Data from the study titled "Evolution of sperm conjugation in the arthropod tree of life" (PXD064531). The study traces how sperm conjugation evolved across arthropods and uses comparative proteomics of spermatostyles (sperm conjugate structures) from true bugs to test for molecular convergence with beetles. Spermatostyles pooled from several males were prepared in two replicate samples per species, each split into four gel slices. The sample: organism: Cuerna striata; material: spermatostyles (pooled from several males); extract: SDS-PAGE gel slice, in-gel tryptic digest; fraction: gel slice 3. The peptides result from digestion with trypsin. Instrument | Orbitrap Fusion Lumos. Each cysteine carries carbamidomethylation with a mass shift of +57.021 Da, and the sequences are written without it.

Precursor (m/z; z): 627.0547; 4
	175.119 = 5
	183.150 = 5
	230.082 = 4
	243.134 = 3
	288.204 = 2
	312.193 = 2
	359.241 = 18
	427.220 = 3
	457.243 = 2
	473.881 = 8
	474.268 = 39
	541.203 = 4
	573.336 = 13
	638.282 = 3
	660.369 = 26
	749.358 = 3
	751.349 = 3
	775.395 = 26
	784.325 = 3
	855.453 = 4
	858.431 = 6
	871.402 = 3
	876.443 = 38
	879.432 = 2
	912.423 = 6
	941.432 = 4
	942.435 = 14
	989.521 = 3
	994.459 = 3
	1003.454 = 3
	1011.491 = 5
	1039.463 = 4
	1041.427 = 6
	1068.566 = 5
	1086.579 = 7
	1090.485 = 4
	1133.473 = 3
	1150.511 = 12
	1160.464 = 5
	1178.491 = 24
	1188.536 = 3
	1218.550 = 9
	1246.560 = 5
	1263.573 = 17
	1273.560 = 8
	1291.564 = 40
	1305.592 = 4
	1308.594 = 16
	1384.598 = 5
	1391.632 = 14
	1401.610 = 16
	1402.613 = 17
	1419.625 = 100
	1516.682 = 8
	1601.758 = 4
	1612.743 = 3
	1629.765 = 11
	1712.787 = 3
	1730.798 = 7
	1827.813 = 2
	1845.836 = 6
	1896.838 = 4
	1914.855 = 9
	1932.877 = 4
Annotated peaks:
175.119: y1
288.204: y2
312.193: int(PLT)
359.241: y3
427.220: int(PLTD)
457.243: y4-NH3
473.881: b13+++
474.268: y4
541.203: b5
573.336: y5
660.369: y6
775.395: y7
784.325: b7
858.431: y8-H2O
876.443: y8
989.521: y9
1041.427: b10
1068.566: y10-H2O
1086.579: y10
1160.464: b11-H2O
1178.491: b11
1263.573: a12
1273.560: b12-H2O
1291.564: b12
1391.632: a13
1401.610: b13-H2O
1402.613: b13-NH3
1419.625: b13
1516.682: b14
1612.743: b15-NH3
1629.765: b15
1712.787: b16-H2O
1730.798: b16
1827.813: b17-H2O
1845.836: b17
1914.855: b18-H2O
1932.877: b18
Rank 1: NSSHDKDAADHLQPLTDSVDAIR (prob. 99%)
Formula: C103H165N33O40; Monoisotopic mass: 2504.1892 Da; Precursor error: +0.2 ppm; Intensity explained: 79%; Measured neutral mass: 2504.190 Da; Order not shown by the fragments: N1-D5, K6-D7, A8-D10